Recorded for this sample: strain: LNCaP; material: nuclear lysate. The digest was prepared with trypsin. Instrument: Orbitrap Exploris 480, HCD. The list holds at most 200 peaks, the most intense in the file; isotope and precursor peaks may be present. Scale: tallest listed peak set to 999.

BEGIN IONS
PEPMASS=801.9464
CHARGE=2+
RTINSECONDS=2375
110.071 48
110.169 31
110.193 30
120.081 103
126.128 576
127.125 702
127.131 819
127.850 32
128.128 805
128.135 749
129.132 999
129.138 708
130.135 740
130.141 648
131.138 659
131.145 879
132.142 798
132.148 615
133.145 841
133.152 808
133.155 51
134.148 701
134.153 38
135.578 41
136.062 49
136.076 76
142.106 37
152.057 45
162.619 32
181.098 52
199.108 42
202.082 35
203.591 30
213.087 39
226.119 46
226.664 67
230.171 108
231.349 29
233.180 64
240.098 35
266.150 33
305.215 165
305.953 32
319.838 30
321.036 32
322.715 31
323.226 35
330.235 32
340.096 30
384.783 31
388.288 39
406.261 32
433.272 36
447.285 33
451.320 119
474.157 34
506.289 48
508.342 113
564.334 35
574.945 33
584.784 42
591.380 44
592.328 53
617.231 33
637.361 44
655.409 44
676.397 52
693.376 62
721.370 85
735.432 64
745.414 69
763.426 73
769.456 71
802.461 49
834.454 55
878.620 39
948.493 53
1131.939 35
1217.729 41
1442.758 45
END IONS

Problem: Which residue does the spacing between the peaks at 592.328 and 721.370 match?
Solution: Here the gap is 129.042, a match for glutamate (E) with its residue mass of 129.043.

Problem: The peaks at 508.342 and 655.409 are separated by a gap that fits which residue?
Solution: The interval measures 147.067 and matches phenylalanine (F), residue mass 147.068.

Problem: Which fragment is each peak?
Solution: 451.320 is y1 +K(+304.21), 508.342 is y2 +G, 655.409 is y3 +F, 769.456 is y4 +N, 506.289 is y6++ +EI, 406.261 is b1 +(+304.21)-T, 592.328 is b3 +GE, 721.370 is b4 +E, 834.454 is b5 +I, 948.493 is b6 +N, 564.334 is a3, 693.376 is a4, 120.081 is imm. F, 305.215 is tag ion, 126.128 is tag reporter, 127.125 is tag reporter, 127.131 is tag reporter, 128.128 is tag reporter, 128.135 is tag reporter, 129.132 is tag reporter, 129.138 is tag reporter, 130.135 is tag reporter, 130.141 is tag reporter, 131.138 is tag reporter, 131.145 is tag reporter, 132.142 is tag reporter, 132.148 is tag reporter, 133.145 is tag reporter, 133.152 is tag reporter, 133.155 is tag reporter, 134.148 is tag reporter, 134.153 is tag reporter

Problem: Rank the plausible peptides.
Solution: {"(+304.21)-TGEEINFGK(+304.21)": "near certain"}

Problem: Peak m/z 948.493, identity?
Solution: The peak at m/z 948.493 is b6: the first 6 residues (TGEEIN), charge 1+.